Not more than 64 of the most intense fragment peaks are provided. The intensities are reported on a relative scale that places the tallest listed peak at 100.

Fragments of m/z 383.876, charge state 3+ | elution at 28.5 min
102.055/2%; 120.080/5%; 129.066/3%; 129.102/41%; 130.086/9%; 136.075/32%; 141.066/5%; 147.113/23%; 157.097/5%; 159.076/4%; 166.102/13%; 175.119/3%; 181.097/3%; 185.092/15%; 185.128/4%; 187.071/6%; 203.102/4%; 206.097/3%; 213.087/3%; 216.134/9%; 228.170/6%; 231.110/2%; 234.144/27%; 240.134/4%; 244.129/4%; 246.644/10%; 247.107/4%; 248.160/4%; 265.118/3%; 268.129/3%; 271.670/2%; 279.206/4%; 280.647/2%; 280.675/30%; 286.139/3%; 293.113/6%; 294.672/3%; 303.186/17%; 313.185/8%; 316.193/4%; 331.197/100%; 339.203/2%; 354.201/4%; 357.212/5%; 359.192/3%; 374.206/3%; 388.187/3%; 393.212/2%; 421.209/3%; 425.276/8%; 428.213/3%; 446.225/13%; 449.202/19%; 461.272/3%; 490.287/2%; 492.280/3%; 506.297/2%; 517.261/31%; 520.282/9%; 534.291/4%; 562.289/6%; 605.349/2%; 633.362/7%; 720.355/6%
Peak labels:
ion	m/z
y1 +K	147.113
y2 +S	234.144
y3 +P	331.197
y3^2	166.102
y4 +D	446.225
y5 +A	517.261
b2 +VK	228.170
b3 +E	357.212
b5 +YL	633.362
y1-H2O	129.102
y1-NH3	130.086
y2-H2O	216.134
y3-H2O	313.185
y3-H2O^2	157.097
y4-H2O	428.213
b3-H2O	339.203
int(AD-CO)	159.076
int(PS)	185.092
int(LA)	185.128
int(AD)	187.071
int(DP)	213.087
int(EY-CO)	265.118
int(EY)	293.113
int(KEY)	421.209
int(KEYL)	534.291
immonium E	102.055
immonium Y	136.075
Call: VKEYLADPSK
Confidence: 99%
Mods: none | Molecular formula: C52H84N12O17 | Theoretical neutral mass: 1148.6077 Da | Share of listed intensity explained: 66% | Bond coverage: 7 of 9 | Measured neutral mass: 1148.606 Da

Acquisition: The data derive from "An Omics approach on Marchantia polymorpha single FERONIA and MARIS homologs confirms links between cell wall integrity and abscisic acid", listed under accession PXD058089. Sample origin: Marchantia polymorpha. Experimental condition: run type: fraction series; material: thallus with rhizoids; pooled conditions: Tak-1, Tak-2, Mpfer-1, Mpmri-1; extract: strong cation exchange fractionation; fraction: SCX fraction 6. The protease here was trypsin. Measured on Q Exactive Plus (HCD).